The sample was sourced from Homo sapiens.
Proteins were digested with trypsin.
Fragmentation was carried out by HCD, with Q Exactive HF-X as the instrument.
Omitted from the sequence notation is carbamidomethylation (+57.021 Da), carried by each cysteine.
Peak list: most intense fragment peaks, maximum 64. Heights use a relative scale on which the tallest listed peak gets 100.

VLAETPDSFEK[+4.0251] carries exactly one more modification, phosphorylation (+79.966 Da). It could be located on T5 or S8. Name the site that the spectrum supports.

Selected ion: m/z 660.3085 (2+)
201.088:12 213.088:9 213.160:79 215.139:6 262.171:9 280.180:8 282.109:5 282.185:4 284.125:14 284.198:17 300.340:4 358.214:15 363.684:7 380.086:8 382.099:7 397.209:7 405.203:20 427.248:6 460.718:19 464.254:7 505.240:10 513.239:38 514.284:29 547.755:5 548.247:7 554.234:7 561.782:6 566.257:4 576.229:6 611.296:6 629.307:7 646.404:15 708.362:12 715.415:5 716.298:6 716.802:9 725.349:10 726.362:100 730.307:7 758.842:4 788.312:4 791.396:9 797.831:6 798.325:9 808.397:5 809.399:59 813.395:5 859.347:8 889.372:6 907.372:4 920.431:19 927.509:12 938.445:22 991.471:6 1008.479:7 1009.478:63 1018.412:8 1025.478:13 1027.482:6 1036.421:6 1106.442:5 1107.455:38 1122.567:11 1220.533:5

The fragment evidence, y6++ at 363.684 and y5 at 629.307, agrees with T5 but not with S8. Site assignment: T5 (VLAET[+79.9663]PDSFEK[+4.0251]).

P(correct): 99%
Annotated peaks: 726.36 [y6], 213.16 [b2], 1009.48 [y9-H3PO4], 809.40 [y7-H3PO4], 1107.46 [y9], 514.28 [y4], 938.45 [y8-H3PO4], 405.20 [y7-H3PO4++], 284.20 [b3], 201.09 [int(AE)], 708.36 [b7-H3PO4], 1122.57 [y10-H3PO4], 505.24 [y9-H3PO4++], 262.17 [y2-H2O], 213.09 [int(PD)], 280.18 [y2], 1018.41 [y8-H2O], 554.23 [y9++], 382.10 [int(AET[+79.9663])], 629.31 [y5], 363.68 [y6++], 576.23 [int(PDSFE)], 561.78 [y10-H3PO4++], 889.37 [y7-H2O], 611.30 [y5-H2O], 1036.42 [y8], 427.25 [y3], 1220.53 [y10], 907.37 [y7]